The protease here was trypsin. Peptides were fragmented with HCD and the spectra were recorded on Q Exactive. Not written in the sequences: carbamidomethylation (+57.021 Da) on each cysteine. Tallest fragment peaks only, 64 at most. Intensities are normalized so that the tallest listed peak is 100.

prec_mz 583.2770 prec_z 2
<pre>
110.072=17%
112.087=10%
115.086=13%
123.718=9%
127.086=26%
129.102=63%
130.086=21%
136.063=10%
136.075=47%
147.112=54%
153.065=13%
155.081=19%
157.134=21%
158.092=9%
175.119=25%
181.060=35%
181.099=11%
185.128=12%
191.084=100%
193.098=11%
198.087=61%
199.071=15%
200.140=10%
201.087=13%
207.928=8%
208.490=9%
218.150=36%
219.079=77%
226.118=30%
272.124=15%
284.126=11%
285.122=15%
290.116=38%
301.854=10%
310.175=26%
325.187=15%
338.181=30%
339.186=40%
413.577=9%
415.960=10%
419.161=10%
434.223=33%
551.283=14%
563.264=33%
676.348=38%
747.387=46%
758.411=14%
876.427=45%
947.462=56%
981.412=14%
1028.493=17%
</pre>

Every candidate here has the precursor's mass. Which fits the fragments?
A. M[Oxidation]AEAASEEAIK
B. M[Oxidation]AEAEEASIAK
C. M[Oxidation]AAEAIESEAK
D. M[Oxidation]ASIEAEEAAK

Choice C, M[Oxidation]AAEAIESEAK.

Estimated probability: 0.99
Fragment annotation: 191.084: a2 | 219.079: b2 | 129.102: y1-18 | 947.462: y9 | 147.112: y1 | 747.387: y7 | 876.427: y8 | 290.116: b3 | 676.348: y6 | 218.150: y2 | 563.264: y5 | 434.223: y4 | 226.118: b3-64 | 130.086: y1-17 | 157.134: AI-28 internal | 155.081: b2-64 | 272.124: AAE internal | 201.087: AE internal | 185.128: AI internal | 419.161: b4 | 200.140: y2-18